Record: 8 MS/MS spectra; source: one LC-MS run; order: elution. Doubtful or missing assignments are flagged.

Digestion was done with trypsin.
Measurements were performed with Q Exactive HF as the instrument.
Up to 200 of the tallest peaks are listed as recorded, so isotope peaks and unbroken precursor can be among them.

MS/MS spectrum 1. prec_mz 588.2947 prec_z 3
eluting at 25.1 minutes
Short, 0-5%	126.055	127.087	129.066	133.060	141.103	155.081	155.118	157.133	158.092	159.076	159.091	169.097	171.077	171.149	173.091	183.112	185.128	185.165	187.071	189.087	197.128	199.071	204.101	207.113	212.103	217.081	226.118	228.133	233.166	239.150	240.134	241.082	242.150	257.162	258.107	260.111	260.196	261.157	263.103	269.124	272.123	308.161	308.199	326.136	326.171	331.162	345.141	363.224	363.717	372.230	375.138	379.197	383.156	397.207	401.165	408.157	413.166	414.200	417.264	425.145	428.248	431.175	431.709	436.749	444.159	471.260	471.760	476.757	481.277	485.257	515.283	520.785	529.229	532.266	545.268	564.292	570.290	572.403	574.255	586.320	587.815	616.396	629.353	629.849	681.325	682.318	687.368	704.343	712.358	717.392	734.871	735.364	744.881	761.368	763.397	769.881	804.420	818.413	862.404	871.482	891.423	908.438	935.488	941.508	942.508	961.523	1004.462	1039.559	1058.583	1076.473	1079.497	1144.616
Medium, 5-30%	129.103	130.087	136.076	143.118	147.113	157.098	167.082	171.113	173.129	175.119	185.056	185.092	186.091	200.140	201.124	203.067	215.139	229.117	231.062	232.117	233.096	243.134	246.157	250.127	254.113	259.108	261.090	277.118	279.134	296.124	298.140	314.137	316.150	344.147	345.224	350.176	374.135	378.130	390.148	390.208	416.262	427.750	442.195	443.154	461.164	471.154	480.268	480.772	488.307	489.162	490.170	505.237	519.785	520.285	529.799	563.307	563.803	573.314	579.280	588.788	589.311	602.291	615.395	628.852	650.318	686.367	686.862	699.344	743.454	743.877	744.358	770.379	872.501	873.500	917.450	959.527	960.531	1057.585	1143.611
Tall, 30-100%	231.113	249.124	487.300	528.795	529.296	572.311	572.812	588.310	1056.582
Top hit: not identified

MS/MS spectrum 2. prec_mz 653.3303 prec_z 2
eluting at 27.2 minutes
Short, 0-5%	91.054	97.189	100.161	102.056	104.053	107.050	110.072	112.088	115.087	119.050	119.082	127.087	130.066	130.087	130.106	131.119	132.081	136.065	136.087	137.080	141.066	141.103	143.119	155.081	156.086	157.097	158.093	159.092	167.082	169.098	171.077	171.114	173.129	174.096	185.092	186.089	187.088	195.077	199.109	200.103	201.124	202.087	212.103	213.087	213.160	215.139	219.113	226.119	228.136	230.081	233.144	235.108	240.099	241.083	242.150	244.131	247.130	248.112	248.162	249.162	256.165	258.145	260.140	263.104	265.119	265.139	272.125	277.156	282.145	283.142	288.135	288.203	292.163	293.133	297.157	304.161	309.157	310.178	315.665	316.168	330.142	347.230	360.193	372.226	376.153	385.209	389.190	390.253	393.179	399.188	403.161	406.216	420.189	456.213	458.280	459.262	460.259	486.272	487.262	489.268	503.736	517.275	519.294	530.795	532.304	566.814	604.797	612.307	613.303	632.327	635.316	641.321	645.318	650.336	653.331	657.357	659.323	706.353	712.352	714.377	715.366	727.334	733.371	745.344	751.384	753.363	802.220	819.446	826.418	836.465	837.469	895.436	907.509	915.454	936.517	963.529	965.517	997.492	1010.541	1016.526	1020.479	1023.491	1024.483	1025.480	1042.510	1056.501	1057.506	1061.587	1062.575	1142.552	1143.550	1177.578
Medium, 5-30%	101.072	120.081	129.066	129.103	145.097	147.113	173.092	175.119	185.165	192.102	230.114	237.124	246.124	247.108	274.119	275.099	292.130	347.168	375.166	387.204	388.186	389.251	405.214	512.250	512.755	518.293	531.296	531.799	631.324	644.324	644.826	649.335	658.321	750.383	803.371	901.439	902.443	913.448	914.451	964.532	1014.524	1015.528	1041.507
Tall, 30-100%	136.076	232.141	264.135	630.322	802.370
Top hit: QYLVGDP[Oxidation]GIDGR (moderate)
Ions assigned: 175.119: y1; 232.141: y2; 347.168: y3; 517.275: y5; 630.322: y6; 315.665: y6^2; 745.344: y7; 802.370: y8; 901.439: y9; 1014.524: y10; 1177.578: y11; 292.130: b2; 405.214: b3; 158.093: y1-17; 330.142: y3-17; 612.307: y6-18; 727.334: y7-18; 393.179: y8-17^2; 997.492: y10-17; 274.119: b2-18; 387.204: b3-18; 388.186: b3-17; 486.272: b4-18; 658.321: b6-18; 1056.501: b10-18; 101.072: a1; 264.135: a2; 644.324: precursor-18^2; 129.103: int VG-28; 143.119: int GI-28; 157.097: int VG; 171.077: int P[Oxidation]G; 171.114: int GI; 185.165: int LV-28; 213.160: int LV; 249.162: int YL-28; 272.125: int VGD; 277.156: int YL; 385.209: int LVGD; 399.188: int DP[Oxidation]GI; 456.213: int P[Oxidation]GIDG; 112.088: imm R-17; 136.076: imm Y; 130.106: int VG-28+i; 137.080: imm Y+i; 233.144: y2+i; 265.139: a2+i; 293.133: b2+i; 316.168: y6^2+i; 389.190: b3-17+i; 406.216: b3+i; 631.324: y6+i; 632.327: y6+2i; 644.826: precursor-18^2+i; 659.323: b6-18+i; 803.371: y8+i; 902.443: y9+i; 1015.528: y10+i; 1016.526: y10+2i; 1057.506: b10-18+i

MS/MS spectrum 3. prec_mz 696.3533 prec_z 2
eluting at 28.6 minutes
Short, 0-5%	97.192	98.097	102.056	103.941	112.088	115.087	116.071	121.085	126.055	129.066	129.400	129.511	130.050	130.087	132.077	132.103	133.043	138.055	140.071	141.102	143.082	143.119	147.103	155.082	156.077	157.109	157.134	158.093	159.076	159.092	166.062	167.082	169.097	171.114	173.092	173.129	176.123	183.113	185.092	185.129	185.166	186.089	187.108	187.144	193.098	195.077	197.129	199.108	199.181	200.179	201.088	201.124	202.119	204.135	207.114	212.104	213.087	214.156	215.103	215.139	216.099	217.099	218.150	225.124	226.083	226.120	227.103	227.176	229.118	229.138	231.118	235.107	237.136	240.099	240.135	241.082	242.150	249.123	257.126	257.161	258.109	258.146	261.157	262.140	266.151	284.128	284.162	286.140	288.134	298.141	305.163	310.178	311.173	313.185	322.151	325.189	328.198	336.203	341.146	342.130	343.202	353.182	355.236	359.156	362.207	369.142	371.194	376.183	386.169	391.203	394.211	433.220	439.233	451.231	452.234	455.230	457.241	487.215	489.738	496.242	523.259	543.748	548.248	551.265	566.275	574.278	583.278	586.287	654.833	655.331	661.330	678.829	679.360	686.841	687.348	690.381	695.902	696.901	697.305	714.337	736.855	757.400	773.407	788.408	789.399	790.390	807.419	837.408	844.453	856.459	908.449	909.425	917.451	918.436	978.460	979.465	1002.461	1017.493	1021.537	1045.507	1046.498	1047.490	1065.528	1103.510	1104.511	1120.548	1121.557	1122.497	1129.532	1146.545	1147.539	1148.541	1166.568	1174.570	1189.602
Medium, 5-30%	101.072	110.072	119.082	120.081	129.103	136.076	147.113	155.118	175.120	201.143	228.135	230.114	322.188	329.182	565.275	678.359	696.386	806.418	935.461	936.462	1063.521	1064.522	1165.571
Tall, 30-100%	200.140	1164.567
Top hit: [Carbamidomethyl]-GITQEQLNEFR (moderate)
Ions assigned: 175.120: y1; 322.188: y2; 451.231: y3; 565.275: y4; 678.359: y5; 806.418: y6; 935.461: y7; 1063.521: y8; 1164.567: y9; 228.135: b2; 329.182: b3; 457.241: b4; 586.287: b5; 714.337: b6; 157.109: y1-18; 158.093: y1-17; 305.163: y2-17; 433.220: y3-18; 548.248: y4-17; 661.330: y5-17; 788.408: y6-18; 917.451: y7-18; 918.436: y7-17; 1045.507: y8-18; 1046.498: y8-17; 523.259: y8-18^2; 1147.539: y9-17; 574.278: y9-17^2; 311.173: b3-18; 439.233: b4-18; 200.140: a2; 687.348: precursor-18^2; 187.144: int IT-28; 197.129: int IT-18; 202.119: int TQ-28; 212.104: int TQ-18; 214.156: int QL-28; 215.139: int IT; 230.114: int TQ; 240.099: int QE-18; 242.150: int QL; 258.109: int QE; 341.146: int TQE-18; 353.182: int EQL-18; 359.156: int TQE; 371.194: int EQL; 386.169: int QEQ; 487.215: int TQEQ; 101.072: imm Q; 102.056: imm E; 112.088: imm R-17; 120.081: imm F; 121.085: imm F+i; 176.123: y1+i; 229.138: b2+i; 231.118: int TQ+i; 452.234: y3+i; 566.275: y4+i; 679.360: y5+i; 807.419: y6+i; 936.462: y7+i; 1064.522: y8+i; 1065.528: y8+2i; 1148.541: y9-17+i; 1165.571: y9+i; 1166.568: y9+2i

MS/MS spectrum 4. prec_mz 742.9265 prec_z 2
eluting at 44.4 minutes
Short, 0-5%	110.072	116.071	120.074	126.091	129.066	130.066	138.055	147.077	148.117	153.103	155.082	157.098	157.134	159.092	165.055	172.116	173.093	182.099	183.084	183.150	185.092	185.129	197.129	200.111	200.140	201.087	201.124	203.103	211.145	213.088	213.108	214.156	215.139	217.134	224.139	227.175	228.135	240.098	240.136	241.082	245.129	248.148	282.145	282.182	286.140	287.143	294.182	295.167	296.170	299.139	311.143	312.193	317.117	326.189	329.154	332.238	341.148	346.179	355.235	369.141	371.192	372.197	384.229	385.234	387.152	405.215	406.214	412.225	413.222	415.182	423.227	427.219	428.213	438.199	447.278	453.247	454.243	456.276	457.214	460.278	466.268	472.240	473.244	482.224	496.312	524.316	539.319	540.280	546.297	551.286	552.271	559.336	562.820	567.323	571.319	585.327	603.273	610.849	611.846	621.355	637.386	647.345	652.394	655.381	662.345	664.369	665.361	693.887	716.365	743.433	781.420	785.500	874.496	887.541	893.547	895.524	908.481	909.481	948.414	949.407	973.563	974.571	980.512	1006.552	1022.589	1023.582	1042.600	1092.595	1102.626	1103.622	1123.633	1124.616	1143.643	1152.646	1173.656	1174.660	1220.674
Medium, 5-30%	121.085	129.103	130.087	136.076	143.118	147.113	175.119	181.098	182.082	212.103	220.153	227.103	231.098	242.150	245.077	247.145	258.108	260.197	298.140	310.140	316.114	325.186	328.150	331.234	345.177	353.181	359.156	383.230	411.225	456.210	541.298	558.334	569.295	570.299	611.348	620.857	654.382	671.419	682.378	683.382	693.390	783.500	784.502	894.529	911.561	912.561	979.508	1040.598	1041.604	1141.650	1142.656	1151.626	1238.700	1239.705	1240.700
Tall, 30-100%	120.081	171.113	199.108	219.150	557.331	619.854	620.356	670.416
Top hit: unidentified

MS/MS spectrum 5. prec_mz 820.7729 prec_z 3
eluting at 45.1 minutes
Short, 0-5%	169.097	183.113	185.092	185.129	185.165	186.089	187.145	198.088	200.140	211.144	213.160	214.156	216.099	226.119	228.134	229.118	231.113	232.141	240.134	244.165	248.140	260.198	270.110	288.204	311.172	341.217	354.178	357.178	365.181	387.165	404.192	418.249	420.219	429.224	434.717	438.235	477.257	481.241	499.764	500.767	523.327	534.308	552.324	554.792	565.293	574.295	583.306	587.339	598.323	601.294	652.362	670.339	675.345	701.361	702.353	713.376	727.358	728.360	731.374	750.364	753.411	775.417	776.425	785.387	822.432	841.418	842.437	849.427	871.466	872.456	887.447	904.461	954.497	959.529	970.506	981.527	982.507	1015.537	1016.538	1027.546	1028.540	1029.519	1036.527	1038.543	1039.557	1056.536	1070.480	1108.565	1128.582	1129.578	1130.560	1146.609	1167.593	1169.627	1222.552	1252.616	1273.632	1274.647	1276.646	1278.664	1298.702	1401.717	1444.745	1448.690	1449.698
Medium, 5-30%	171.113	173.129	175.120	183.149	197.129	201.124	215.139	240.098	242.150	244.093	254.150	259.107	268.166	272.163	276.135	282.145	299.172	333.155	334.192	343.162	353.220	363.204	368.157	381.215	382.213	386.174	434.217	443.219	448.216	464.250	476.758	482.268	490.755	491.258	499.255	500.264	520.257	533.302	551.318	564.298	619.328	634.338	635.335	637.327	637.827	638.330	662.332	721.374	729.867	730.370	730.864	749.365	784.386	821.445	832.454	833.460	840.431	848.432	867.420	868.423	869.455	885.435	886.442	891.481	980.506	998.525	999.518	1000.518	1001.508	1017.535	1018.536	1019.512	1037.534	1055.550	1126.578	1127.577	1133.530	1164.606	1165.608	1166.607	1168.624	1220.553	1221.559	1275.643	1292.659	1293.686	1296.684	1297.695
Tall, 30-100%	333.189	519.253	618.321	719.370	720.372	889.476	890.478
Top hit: GLPPSVTTSGGVLQFQGITVADTGR via the M+2 peak (high)
Ions assigned: 175.120: y1; 232.141: y2; 333.189: y3; 448.216: y4; 519.253: y5; 618.321: y6; 719.370: y7; 832.454: y8; 889.476: y9; 1017.535: y10; 1164.606: y11; 1292.659: y12; 171.113: b2; 268.166: b3; 551.318: b6; 652.362: b7; 753.411: b8; 954.497: b11; 216.099: y4-17^2; 601.294: y6-17; 701.361: y7-18; 871.466: y9-18; 872.456: y9-17; 500.264: y10-18^2; 574.295: y11-17^2; 1275.643: y12-17; 637.827: y12-18^2; 822.432: b9-18; 523.327: a6; 173.129: int VT-28; 183.113: int VT-18; 183.149: int LP-28; 185.092: int PS; 185.165: int VL-28; 186.089: int QG; 187.145: int IT-28; 197.129: int IT-18; 201.124: int VT; 211.144: int LP; 213.160: int VL; 214.156: int LQ-28; 215.139: int IT; 242.150: int LQ; 248.140: int QF-28; 254.150: int GIT-18; 272.163: int GIT; 276.135: int QF; 282.145: int PPS; 299.172: int QGI; 333.155: int FQG; 341.217: int VLQ; 381.215: int PPSV; 404.192: int QFQ; 583.306: int PPSVTT; 334.192: y3+i; 500.767: y10-18^2+i; 520.257: y5+i; 552.324: b6+i; 619.328: y6+i; 638.330: y12-18^2+i; 720.372: y7+i; 721.374: y7+2i; 833.460: y8+i; 890.478: y9+i; 891.481: y9+2i; 1018.536: y10+i; 1165.608: y11+i; 1166.607: y11+2i; 1276.646: y12-17+i

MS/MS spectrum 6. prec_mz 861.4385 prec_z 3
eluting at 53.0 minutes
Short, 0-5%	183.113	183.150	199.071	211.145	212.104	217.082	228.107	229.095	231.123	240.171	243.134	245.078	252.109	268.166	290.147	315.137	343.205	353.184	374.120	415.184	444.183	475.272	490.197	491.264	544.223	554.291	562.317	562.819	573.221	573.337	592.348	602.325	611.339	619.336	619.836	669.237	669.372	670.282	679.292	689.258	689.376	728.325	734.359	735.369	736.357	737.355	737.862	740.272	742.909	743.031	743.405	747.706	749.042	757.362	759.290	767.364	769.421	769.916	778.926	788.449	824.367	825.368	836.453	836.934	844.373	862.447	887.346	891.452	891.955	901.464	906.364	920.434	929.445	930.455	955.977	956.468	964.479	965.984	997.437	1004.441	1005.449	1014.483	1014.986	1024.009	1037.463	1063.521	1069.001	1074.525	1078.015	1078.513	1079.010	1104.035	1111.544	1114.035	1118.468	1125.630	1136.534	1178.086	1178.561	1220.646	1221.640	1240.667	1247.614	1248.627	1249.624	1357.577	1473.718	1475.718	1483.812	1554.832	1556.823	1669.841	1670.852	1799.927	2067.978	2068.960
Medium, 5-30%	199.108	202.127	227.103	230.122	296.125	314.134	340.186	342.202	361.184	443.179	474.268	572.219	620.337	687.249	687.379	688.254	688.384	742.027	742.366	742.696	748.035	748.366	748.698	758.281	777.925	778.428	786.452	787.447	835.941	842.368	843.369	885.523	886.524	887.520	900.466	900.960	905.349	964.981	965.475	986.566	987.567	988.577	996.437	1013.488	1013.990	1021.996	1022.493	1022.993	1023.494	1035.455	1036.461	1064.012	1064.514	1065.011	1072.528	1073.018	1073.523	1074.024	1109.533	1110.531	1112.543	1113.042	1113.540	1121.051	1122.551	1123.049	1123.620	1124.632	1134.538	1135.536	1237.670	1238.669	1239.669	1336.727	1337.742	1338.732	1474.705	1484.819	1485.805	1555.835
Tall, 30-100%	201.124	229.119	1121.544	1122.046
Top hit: NLLPTDEEDAFVN[Deamidated]HTVVNVLADR (moderate)
Ions assigned: 290.147: y2; 361.184: y3; 474.268: y4; 573.337: y5; 687.379: y6; 786.452: y7; 885.523: y8; 986.566: y9; 1123.620: y10; 562.317: y10^2; 1238.669: y11; 1337.742: y12; 669.372: y12^2; 1484.819: y13; 742.909: y13^2; 1555.835: y14; 778.428: y14^2; 1670.852: y15; 835.941: y15^2; 1799.927: y16; 900.466: y16^2; 964.981: y17^2; 1022.493: y18^2; 1073.018: y19^2; 1121.544: y20^2; 748.035: y20^3; 1178.086: y21^2; 769.421: y7-17; 1220.646: y11-18; 891.452: y16-18^2; 955.977: y17-18^2; 1013.488: y18-18^2; 1064.012: y19-18^2; 1112.543: y20-18^2; 374.120: int DEE; 443.179: int PTDE; 687.249: int PTDEED; 444.183: int PTDE+i; 475.272: y4+i; 562.819: y10^2+i; 688.254: int PTDEED+i; 688.384: y6+i; 689.258: int PTDEED+2i; 743.405: y13^2+i; 748.366: y20^3+i; 748.698: y20^3+2i; 778.926: y14^2+i; 886.524: y8+i; 887.520: y8+2i; 891.955: y16-18^2+i; 965.475: y17^2+i; 965.984: y17^2+2i; 987.567: y9+i; 988.577: y9+2i; 1013.990: y18-18^2+i; 1014.483: y18-18^2+2i; 1014.986: y18-18^2+3i; 1022.993: y18^2+i; 1023.494: y18^2+2i; 1064.514: y19-18^2+i; 1065.011: y19-18^2+2i; 1073.523: y19^2+i; 1074.024: y19^2+2i; 1074.525: y19^2+3i; 1113.042: y20-18^2+i; 1113.540: y20-18^2+2i; 1114.035: y20-18^2+3i; 1122.046: y20^2+i; 1122.551: y20^2+2i; 1123.049: y20^2+3i; 1124.632: y10+i; 1125.630: y10+2i; 1221.640: y11-18+i; 1239.669: y11+i; 1240.667: y11+2i

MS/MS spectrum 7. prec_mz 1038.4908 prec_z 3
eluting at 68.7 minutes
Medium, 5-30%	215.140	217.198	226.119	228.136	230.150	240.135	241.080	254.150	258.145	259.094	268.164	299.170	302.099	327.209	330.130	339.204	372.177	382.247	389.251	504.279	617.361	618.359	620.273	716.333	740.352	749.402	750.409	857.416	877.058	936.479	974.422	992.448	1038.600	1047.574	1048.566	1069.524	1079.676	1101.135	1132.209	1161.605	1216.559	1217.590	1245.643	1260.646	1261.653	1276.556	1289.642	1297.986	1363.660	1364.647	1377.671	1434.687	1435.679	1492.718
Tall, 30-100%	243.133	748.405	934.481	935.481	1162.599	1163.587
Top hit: LEEAVDFHQFFADADDVDIWMLDTLR via the M+2 peak (high)
Ions assigned: 389.251: y3; 504.279: y4; 617.361: y5; 748.405: y6; 934.481: y7; 1047.574: y8; 1162.599: y9; 1261.653: y10; 243.133: b2; 372.177: b3; 1216.559: b10; 1363.660: b11; 1434.687: b12; 215.140: a2; 241.080: int EE-18; 259.094: int EE; 302.099: int DAD; 330.130: int EEA; 618.359: y5+i; 749.402: y6+i; 750.409: y6+2i; 935.481: y7+i; 936.479: y7+2i; 1435.679: b12+i

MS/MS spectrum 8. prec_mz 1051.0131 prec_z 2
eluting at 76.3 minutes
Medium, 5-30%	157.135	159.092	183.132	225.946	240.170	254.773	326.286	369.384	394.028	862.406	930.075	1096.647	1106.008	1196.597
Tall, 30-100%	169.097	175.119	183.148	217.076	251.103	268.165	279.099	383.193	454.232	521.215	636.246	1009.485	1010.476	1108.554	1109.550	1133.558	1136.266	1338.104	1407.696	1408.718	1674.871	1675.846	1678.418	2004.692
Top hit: DYFPAVDAIVFLIDAC[Carbamidomethyl]DR via the M+1 peak (very high)
Ions assigned: 175.119: y1; 521.215: y4; 636.246: y5; 862.406: y7; 1009.485: y8; 1108.554: y9; 1407.696: y12; 1674.871: y15; 279.099: b2; 251.103: a2; 268.165: int PAV; 383.193: int PAVD; 454.232: int PAVDA; 1109.550: y9+i